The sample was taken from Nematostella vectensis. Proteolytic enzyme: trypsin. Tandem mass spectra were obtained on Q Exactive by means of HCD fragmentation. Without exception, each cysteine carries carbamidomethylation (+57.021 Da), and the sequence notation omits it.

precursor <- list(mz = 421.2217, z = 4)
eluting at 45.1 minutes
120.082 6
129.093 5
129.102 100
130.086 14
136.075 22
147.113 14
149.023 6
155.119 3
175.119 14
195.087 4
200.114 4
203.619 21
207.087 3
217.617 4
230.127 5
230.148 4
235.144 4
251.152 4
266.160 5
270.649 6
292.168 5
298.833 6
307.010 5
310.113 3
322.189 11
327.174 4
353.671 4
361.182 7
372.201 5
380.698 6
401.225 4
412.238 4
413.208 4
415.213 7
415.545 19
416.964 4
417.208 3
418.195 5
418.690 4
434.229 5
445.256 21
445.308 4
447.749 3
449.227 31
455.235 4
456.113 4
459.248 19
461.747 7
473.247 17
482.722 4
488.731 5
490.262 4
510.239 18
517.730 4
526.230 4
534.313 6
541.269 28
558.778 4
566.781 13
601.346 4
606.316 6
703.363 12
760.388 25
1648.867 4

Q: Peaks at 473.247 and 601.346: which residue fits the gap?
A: The separation is 128.099, consistent with lysine (K) at residue mass 128.095.

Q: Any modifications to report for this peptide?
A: No reportable modification.

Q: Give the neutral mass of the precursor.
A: 1680.858 Da [(m/z − 1.00728) × 4].

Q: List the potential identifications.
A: RTNTKPSHGPFHFR - 0.99

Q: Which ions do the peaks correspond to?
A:
449.227,y7²⁺
541.269,y9²⁺
760.388,y6
445.256,a4
459.248,y3
473.247,b4
175.119,y1
703.363,y5
322.189,y2
461.747,b8²⁺
361.182,y9³⁺
606.316,y4
380.698,y6²⁺
120.082,imm. F
230.127,y3²⁺
292.168,b5-H2O²⁺
372.201,b3
601.346,b5
455.235,b4-H2O
490.262,b9²⁺
416.964,precursor-NH3⁴⁺
327.174,b9³⁺

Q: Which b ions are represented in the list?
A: b3, b4, b5, b8 and b9.